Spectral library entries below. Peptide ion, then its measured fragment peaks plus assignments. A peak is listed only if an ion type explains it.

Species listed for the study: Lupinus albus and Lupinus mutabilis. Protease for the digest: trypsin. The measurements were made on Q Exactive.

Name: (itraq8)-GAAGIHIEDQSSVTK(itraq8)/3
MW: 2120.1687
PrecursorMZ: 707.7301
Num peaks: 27
251.152 72 int IH
305.212 209 cleaved tag
406.241 999 b6 2+
451.318 523 y1
462.783 218 b7 2+
504.307 83 b3
527.304 293 b8 2+
552.367 347 y2
561.330 438 b4
584.817 455 b9 2+
648.847 244 b10 2+
651.433 137 y3
674.414 836 b5
683.357 127 b11-H2O 2+
692.366 161 b11 2+
701.726 200 prec-H2O 3+
724.388 101 y10 2+
726.872 188 b12-H2O 2+
735.877 72 b12 2+
738.463 194 y4
811.475 247 b6
825.499 220 y5
936.528 82 y6-NH3
953.559 97 y6
1068.582 157 y7
1197.627 205 y8
1310.711 90 y9
Match probability: 0.99

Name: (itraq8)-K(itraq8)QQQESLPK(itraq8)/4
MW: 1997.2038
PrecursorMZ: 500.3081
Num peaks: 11
274.690 781 y2 2+
305.213 161 cleaved tag
369.260 578 b1 2+
433.289 442 b2 2+
451.318 614 y1
548.371 999 y2
561.349 222 b4 2+
625.869 49 b5 2+
660.379 677 b6-H2O 2+
669.384 431 b6 2+
725.927 64 b7 2+
Match probability: 0.99

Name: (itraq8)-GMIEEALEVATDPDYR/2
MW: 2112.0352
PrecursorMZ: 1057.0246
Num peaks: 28
136.078 103 imm(Y)
158.094 21 y1-NH3
171.115 22 int VA
175.122 130 y1
213.089 41 int DP
245.131 20 int MI
305.214 52 cleaved tag
321.159 37 y2-NH3
338.185 999 y2
362.236 206 b1
465.283 86 a2
493.276 210 b2
533.241 100 y9 2+
550.265 904 y4
578.364 41 a3
606.359 125 b3
735.405 148 b4
864.445 191 b5
935.475 209 b6
1048.566 147 b7
1177.597 262 b8
1249.607 93 y11
1276.671 141 b9
1347.711 61 b10
1378.646 58 y12
1507.697 107 y13
1563.793 319 b12
1620.763 117 y14
Match probability: 0.99

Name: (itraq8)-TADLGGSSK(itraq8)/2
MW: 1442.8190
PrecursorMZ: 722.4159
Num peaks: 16
305.213 477 cleaved tag
406.258 310 b1
451.318 686 y1
459.287 91 b2-H2O
477.298 217 b2
592.325 999 b3
682.408 97 y4
705.412 313 b4
713.415 511 prec-H2O 2+
739.425 360 y5
762.432 177 b5
819.451 138 b6
852.510 441 y6
906.484 128 b7
967.537 184 y7
1038.571 255 y8
Match probability: 0.99

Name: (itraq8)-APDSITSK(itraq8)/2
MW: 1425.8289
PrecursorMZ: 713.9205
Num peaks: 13
300.121 41 int PDS
305.212 256 cleaved tag
348.255 105 a1
376.250 999 b1
451.318 224 y1
538.351 114 y2
588.330 87 b3
639.399 146 y3
675.362 45 b4
752.483 29 y4
788.449 46 b5
839.514 131 y5
1051.593 594 y7
Match probability: 0.99